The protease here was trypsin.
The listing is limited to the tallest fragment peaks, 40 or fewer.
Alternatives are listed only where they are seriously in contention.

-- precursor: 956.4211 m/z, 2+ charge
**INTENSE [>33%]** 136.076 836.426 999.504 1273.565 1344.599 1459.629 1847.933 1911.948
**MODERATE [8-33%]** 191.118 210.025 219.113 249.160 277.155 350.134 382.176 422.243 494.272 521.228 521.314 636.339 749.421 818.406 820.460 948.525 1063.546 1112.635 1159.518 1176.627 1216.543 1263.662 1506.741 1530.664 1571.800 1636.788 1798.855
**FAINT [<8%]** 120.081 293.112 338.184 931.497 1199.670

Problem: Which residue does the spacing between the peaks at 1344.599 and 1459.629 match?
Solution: The two peaks differ by 115.030; this matches aspartate (D), residue mass 115.027.

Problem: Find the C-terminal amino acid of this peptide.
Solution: Arginine, i.e. R.

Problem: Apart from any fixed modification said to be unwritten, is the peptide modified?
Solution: Yes, the peptide carries carbamidomethylation on C9.

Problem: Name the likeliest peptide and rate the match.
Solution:
1. AFYADAGGC[Carbamidomethyl]YPSSAGVYR [99%]

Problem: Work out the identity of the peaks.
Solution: y12 = 1273.57, y8 = 836.43, y14 = 1459.63, Y immonium = 136.08, y13 = 1344.60, y11 = 1216.54, b3 = 382.18, y10 = 1159.52, y15 = 1530.66, b2 = 219.11, internal YAD = 350.13, a2 = 191.12, y4 = 494.27, y2 = 338.18, F immonium = 120.08

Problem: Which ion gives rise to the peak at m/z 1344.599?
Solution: m/z 1344.599 is labelled y13, which refers to the last 13 residues (AGGCYPSSAGVYR), charge 1+.